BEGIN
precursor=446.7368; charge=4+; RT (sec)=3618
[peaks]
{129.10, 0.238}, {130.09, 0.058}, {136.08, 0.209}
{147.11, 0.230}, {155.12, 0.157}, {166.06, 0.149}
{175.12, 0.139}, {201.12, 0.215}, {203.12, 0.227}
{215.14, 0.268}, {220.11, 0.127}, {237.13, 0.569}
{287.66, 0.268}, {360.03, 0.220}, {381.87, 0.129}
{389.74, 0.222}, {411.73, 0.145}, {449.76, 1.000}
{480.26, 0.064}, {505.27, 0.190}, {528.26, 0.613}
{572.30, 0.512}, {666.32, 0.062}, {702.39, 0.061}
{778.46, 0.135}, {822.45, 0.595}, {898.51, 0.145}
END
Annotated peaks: 147.11 = y(1) +K, 822.45 = y(7), 411.73 = y(7) 2+, 480.26 = y(8) 2+ +H, 572.30 = y(10) 2+ +PS, 381.87 = y(10) 3+, 237.13 = b(2) +VH, 528.26 = b(5) +YAG, 129.10 = y(1)-H2O, 130.09 = y(1)-NH3, 201.12 = y(2)-NH3, 136.08 = imm Y
Rank 1: VHYAGLPSHPQHELAK, probability 90%
PTMs: none; Bond coverage: 6 of 15; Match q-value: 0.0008; Protein: O-succinylhomoserine sulfhydrylase (metZ, Q88LD4); Species: Pseudomonas putida; Neutral mass: 1782.918 Da; Order taken from the database: V1-H2, Y3-G5, P7-S8, P10-A15

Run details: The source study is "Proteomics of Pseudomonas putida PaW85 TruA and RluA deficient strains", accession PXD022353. Origin (species): Pseudomonas putida KT2440. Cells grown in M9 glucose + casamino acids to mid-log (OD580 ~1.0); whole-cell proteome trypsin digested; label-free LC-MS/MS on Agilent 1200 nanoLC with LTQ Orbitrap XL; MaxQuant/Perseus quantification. Sample conditions: strain: PaW85 (KT2440 isogenic); material: whole cells; genotype: wild type; medium: M9 glucose + casamino acids; time: mid-log phase. The digestion used trypsin. The measurements were made on LTQ Orbitrap XL.